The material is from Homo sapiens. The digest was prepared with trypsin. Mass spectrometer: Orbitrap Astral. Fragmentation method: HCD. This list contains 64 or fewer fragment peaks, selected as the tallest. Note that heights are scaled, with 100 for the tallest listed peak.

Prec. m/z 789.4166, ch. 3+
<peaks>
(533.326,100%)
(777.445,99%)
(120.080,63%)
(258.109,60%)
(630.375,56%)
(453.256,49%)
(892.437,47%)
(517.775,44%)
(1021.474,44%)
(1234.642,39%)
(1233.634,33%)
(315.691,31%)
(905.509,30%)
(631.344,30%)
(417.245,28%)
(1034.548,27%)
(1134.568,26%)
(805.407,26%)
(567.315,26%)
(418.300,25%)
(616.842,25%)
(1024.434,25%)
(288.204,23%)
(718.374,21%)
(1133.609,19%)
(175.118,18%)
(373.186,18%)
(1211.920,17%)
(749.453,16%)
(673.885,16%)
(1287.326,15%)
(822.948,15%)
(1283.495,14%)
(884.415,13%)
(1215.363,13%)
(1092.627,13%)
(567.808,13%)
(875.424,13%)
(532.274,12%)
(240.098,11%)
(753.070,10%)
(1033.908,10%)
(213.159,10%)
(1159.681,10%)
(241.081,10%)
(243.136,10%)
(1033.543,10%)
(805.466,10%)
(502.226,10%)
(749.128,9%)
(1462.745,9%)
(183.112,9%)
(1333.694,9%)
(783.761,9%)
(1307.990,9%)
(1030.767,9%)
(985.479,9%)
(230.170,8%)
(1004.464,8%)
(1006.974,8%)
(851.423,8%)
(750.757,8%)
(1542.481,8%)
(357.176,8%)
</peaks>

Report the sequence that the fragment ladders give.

For the precursor at m/z 789.4166 in charge state 3+, the neutral mass is 2365.228 Da.

y ladder (C-terminus first), start = water + proton (19.018):
y1 175.118: +156.100 = R
y2 288.204: +113.086 = L/I
y3 417.245: +129.041 = E
y4 532.274: +115.029 = D
y5 631.344: +99.070 = V
y6 718.374: +87.030 = S
y7 805.407: +87.033 = S
y8 892.437: +87.030 = S
y9 1021.474: +129.037 = E
y10 1134.568: +113.094 = L/I
y11 1233.634: +99.066 = V
Taking the last y ion from MH+ leaves 1132.60 = a gap of unknown composition

b series, read from the N-terminus, beginning at a proton (1.007):
b1 418.300: +417.293 = L/I with the terminal +304.21
b2 533.326: +115.026 = D
b3 630.375: +97.049 = P
b4 777.445: +147.070 = F
b5 905.509: +128.064 = Q
b6 1034.548: +129.039 = E
b7 1133.609: +99.061 = V

Matched peptide: (tmtpro)-LDPFQEVVLESSSVDELR. Calculated mass: 2365.234 Da. The masses do not tell L from I, so that choice is not read from the ladders.

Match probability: 0.99
Explained peaks: 175.118 -> y1, 288.204 -> y2, 417.245 -> y3, 532.274 -> y4, 631.344 -> y5, 718.374 -> y6, 805.407 -> y7, 892.437 -> y8, 1021.474 -> y9, 1134.568 -> y10, 1233.634 -> y11, 418.300 -> b1, 533.326 -> b2, 630.375 -> b3, 777.445 -> b4, 905.509 -> b5, 1034.548 -> b6, 1133.609 -> b7, 875.424 -> y8-17, 1004.464 -> y9-17, 749.453 -> a4, 213.159 -> internal-VL, 240.098 -> internal-QE-18, 243.136 -> internal-LE, 258.109 -> internal-QE, 357.176 -> internal-QEV, 373.186 -> internal-PFQ, 502.226 -> internal-PFQE, 120.080 -> F immonium, 1234.642 -> y11 isotope